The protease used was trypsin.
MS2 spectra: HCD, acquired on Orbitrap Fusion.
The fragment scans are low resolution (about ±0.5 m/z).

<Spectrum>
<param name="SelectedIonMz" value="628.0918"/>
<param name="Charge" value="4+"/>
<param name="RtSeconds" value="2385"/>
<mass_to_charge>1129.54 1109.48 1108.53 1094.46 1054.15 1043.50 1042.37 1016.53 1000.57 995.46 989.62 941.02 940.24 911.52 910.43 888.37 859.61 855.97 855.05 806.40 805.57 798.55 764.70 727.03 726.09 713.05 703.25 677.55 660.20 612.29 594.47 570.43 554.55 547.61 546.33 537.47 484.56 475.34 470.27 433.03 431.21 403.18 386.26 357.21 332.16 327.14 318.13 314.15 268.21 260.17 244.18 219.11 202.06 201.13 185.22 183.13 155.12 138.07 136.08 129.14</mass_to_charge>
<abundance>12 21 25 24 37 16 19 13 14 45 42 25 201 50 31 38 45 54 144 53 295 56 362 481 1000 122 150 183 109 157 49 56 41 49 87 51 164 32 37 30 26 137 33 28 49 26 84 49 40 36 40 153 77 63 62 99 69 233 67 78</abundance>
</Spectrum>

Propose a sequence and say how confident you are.
* AM[+15.9949]LAEVGLVGKAPGRYNLHLGGNR	99%

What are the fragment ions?
136.08 is Y immonium; 201.13 is b2-H2O+; 219.11 is b2+; 314.15 is b3-H2O+; 327.14 is y6++; 332.16 is b3+; 403.18 is y4+ or b4+; 660.20 is y19+++ or a7+; 677.55 is y12++; 703.25 is y20+++ or b20+++; 713.05 is y13++; 764.70 is y22+++; 805.57 is y15++; 855.05 is y16++; 911.52 is y17++; 940.24 is y18++; 989.62 is y19++

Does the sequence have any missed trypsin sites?
2 left uncut: after K11 and R15.

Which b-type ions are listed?
b2 and b3.

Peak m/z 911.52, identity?
At m/z 911.52 the ion is y17++, which denotes the last 17 residues (LVGKAPGRYNLHLGGNR), charge 2+.